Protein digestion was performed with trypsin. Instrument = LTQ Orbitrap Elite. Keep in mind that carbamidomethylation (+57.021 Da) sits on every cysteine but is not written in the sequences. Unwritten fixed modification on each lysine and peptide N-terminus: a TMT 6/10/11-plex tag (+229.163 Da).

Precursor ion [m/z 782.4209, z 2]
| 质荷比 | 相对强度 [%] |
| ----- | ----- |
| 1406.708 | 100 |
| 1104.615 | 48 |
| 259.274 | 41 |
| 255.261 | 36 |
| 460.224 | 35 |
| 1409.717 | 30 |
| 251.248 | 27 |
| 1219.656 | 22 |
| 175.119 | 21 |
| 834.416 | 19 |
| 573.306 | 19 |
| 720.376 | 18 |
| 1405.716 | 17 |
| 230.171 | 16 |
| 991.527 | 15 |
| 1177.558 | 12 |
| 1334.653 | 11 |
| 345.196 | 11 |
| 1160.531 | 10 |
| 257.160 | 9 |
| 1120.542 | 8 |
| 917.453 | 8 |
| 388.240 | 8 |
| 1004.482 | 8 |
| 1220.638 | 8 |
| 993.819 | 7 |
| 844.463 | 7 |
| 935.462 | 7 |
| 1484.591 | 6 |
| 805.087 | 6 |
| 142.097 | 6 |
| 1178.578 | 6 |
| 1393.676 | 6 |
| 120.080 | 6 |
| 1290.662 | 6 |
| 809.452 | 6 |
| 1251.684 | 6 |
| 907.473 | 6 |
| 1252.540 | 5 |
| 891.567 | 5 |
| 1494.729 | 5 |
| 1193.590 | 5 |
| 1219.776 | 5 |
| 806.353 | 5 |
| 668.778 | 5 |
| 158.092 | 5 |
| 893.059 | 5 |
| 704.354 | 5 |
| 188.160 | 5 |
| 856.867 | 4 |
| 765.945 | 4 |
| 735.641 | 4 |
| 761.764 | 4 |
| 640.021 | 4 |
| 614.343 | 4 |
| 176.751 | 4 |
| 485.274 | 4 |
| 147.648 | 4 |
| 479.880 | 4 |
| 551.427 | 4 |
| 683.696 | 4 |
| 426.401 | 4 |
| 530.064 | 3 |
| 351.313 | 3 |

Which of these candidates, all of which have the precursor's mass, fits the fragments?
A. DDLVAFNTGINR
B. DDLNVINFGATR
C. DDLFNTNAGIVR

DDLFNTNAGIVR, option C.

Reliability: 99%
Fragment ions:
- Imm-F, 120.080
- y1-NH3+, 158.092
- y1+, 175.119
- cleaved tag, 230.171
- y2-NH3+, 257.160
- b1+, 345.196
- b2+, 460.224
- b3+, 573.306
- b4+, 720.376
- b5+, 834.416
- y8+, 844.463
- a6+, 907.473
- b6-H2O+, 917.453
- b6+, 935.462
- y9+, 991.527
- y10+, 1104.615
- b8+, 1120.542
- b9-NH3+, 1160.531
- b9+, 1177.558
- y11+, 1219.656
- b10+, 1290.662